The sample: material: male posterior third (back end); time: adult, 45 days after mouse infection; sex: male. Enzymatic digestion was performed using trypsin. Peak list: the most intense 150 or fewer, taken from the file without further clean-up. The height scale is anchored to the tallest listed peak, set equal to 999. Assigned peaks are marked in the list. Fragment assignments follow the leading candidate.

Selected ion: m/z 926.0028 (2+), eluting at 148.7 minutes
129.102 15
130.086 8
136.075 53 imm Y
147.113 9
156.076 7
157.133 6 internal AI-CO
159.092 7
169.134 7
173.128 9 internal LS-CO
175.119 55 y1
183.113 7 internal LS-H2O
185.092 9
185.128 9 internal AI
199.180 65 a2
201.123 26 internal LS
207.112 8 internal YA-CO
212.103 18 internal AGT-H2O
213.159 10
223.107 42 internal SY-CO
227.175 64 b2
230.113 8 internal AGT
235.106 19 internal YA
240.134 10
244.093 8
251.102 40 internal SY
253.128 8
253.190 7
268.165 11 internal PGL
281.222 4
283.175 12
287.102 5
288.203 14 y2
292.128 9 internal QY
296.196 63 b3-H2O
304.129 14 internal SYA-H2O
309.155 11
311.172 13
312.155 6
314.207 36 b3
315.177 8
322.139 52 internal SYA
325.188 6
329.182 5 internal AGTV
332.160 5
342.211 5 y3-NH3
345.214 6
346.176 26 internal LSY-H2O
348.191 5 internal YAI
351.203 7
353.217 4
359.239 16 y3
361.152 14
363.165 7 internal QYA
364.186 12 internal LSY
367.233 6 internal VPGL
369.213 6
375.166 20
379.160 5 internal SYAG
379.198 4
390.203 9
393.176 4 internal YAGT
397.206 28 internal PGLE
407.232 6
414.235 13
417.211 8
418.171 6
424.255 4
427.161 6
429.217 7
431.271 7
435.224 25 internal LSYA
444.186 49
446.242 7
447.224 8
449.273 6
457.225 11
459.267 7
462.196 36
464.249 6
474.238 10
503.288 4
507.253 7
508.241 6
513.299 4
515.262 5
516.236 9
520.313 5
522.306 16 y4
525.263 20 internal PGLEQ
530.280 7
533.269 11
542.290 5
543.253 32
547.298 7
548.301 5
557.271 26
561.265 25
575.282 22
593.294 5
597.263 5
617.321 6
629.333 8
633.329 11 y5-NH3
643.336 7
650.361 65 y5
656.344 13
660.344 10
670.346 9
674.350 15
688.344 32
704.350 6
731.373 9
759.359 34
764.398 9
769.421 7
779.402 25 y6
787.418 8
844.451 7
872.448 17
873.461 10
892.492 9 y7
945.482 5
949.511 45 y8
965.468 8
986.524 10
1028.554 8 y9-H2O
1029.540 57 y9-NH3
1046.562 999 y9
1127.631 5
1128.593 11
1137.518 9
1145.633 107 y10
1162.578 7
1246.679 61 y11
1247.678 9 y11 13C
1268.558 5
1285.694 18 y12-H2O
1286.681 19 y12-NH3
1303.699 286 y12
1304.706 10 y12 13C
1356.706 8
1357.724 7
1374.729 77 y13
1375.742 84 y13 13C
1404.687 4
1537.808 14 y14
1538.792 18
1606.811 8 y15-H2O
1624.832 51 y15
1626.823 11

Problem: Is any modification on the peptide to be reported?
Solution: No, none.

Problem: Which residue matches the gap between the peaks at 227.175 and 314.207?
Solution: The separation is 87.032, consistent with serine (S) at residue mass 87.032.

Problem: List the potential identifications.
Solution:
#1 LLSYAGTVPGLEQYAIR - near certain, 99%

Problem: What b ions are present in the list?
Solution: b2 and b3.

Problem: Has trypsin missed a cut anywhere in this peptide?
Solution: Missed cleavages: none.